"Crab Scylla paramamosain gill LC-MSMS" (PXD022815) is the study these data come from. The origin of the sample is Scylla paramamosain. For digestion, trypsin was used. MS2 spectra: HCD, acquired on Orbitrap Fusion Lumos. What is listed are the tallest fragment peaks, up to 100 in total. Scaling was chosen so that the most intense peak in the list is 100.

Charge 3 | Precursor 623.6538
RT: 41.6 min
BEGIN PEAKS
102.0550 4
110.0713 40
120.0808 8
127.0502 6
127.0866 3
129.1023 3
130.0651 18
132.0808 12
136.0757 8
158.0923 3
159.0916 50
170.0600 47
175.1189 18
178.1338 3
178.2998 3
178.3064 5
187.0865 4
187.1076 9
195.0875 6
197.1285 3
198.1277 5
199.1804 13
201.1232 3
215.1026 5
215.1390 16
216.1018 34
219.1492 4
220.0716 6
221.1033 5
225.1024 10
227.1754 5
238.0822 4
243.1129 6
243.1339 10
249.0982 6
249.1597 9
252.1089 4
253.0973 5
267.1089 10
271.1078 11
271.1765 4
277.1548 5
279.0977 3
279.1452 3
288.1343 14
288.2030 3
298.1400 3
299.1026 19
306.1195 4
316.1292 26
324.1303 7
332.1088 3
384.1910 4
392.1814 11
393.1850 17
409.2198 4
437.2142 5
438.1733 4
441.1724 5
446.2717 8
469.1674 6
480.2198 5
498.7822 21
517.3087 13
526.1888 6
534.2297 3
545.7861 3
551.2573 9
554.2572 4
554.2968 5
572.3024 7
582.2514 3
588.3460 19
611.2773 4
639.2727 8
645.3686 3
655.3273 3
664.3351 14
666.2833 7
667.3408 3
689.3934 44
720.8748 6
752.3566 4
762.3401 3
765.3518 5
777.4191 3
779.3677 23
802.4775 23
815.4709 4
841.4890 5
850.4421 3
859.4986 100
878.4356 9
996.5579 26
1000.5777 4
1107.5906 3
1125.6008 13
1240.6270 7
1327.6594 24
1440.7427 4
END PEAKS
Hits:
* WEIISDEHGLTAAGTLR, secure, 99%
Mods: none | Molecular formula: C82H129N23O27 | Matched intensity: 59% | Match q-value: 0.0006 | Source protein: Tubulin beta chain (O3P69_020278, A0AAW0TKQ6) | Location: 21-37 | Organism: Scylla paramamosain | Peptide ends: one end was not made by the enzyme
Ions assigned:
E immonium 102.06
H immonium 110.07
y1-NH3 158.09
W immonium 159.09
y1 175.12
internal HG 195.09
internal LT-H2O 197.13
internal II-CO 199.18
internal IS 201.12
internal LT 215.14
internal II 227.18
internal EI 243.13
internal EH-H2O 249.10
internal EH 267.11
y2-NH3 271.18
a2 288.13
y2 288.20
internal EHG-H2O 306.12
b2 316.13
internal EHG 324.13
internal SDE 332.11
internal HGLT 409.22
internal EHGL 437.21
y4 446.27
internal SDEH 469.17
y10++ 498.78
y5 517.31
y11-H2O++ 554.30
y6 588.35
y13-H2O++ 655.33
y13++ 664.34
y7 689.39
y14++ 720.87
y15++ 777.42
y8 802.48
y9-H2O 841.49
y9 859.50
y10 996.56
y11-H2O 1107.59
y11 1125.60
y12 1240.63
y13 1327.66
y14 1440.74